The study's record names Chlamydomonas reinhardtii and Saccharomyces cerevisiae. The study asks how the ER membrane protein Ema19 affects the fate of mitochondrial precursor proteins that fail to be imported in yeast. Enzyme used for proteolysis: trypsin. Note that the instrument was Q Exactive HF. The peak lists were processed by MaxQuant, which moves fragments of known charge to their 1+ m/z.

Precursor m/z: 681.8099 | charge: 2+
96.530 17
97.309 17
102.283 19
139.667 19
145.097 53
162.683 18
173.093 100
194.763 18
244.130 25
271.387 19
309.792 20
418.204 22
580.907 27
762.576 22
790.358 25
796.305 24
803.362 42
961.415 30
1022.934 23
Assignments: y8 at 790.358 | y10 +GN at 961.415 | b2 +TA at 173.093 | b3 +A at 244.130 | a2 at 145.097
Best candidate: TAASAGNGPTDDGTK
Assignment confidence: fairly confident
Other possibilities: nothing close
Molecular formula: C53H87N17O25; Error: -0.5 ppm; Backbone bonds with an ion: 4 of 14; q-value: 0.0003; Protein match: Oxysterol-binding protein homolog 2 (OSH2, Q12451); Position in protein: 1148-1162; Species: Saccharomyces cerevisiae; Order not shown by the fragments: T1-A2, S4-A5, G6-N7, G8-K15